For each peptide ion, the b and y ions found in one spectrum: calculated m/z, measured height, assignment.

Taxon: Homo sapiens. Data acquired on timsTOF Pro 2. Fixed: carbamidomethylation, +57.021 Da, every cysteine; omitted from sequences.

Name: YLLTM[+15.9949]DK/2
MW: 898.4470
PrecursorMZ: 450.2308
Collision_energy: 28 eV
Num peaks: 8
262.140 40 y2
277.155 36 b2
390.239 8 b3
409.175 34 y3
510.223 68 y4
623.307 100 y5
736.391 82 y6
753.349 8 b6

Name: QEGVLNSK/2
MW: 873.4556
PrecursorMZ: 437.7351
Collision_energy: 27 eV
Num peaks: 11
234.145 19 y2
258.108 4 b2
315.130 8 b3
348.188 37 y3
414.198 21 b4
461.272 97 y4
560.340 24 y5
617.362 100 y6
641.325 4 b6
728.357 10 b7
746.404 17 y7

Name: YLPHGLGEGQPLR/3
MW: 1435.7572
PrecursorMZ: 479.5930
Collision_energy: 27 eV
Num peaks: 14
385.256 82 y3
511.266 58 b4
513.314 51 y4
532.286 100 y10^2
568.288 42 b5
570.336 32 y5
580.812 15 y11^2
681.372 90 b6
699.378 14 y6
738.393 15 b7
756.400 28 y7
867.436 41 b8
926.505 14 y9
1052.516 31 b10

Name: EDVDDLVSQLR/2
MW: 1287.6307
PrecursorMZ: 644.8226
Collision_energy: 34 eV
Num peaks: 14
245.077 44 b2
288.203 12 y2
344.145 19 b3
416.262 19 y3
459.172 9 b4
503.294 100 y4
574.199 9 b5
602.362 39 y5
687.283 25 b6
715.446 36 y6
830.473 61 y7
945.500 38 y8
1044.568 8 y9
1159.595 9 y10

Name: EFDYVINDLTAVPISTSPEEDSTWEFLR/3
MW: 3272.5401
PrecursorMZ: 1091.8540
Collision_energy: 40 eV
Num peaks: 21
288.203 6 y2
392.145 13 b3
435.271 21 y3
555.209 20 b4
564.314 26 y4
654.277 35 b5
704.823 37 y11^2
748.339 16 y12^2
750.393 13 y5
767.361 38 b6
842.378 31 y14^2
851.441 19 y6
881.404 24 b7
938.473 7 y7
947.447 100 y16^2
996.981 25 y17^2
1032.500 26 y18^2
1053.500 6 y8
1210.563 6 b10
1380.668 6 b12
1408.638 6 y11